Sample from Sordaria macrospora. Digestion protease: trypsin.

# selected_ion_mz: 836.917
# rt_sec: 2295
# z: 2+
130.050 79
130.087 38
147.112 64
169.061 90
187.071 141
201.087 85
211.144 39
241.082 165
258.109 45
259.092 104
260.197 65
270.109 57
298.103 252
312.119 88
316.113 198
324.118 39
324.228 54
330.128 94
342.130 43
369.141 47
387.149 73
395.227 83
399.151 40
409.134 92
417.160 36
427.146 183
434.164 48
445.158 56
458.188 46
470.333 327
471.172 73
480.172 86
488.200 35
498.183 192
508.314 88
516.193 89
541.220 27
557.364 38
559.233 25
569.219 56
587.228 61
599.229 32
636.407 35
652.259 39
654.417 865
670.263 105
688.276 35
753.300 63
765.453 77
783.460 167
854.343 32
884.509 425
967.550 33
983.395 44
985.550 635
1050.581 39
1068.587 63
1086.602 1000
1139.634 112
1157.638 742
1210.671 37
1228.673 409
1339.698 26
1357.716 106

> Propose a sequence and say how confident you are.
EGEEAATTTEPSPLIK
Assignment confidence: secure

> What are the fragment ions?
1086.60 y10
654.42 y6
1157.64 y11
985.55 y9
884.51 y8
1228.67 y12
470.33 y4
298.10 b3-H2O
316.11 b3
498.18 b5-H2O
427.15 b4-H2O
783.46 y7
241.08 internal-EE-H2O
187.07 b2
1139.63 y11-H2O
1357.72 y13
670.26 b7-H2O
259.09 internal-EE
330.13 internal-EEA
169.06 b2-H2O
516.19 b5
312.12 internal-EEA-H2O
508.31 internal-PSPLI
201.09 internal-EA
395.23 internal-PSPL
765.45 y7-H2O
387.15 internal-GEEA
260.20 y2
147.11 y1
1068.59 y10-H2O
587.23 b6
569.22 b6-H2O
445.16 b4
324.23 internal-PLI
211.14 internal-PL
557.36 y5
130.09 y1-NH3
1210.67 y12-H2O
417.16 a4
488.20 a5
688.28 b7
636.41 y6-H2O
967.55 y9-H2O
1339.70 y13-H2O
559.23 a6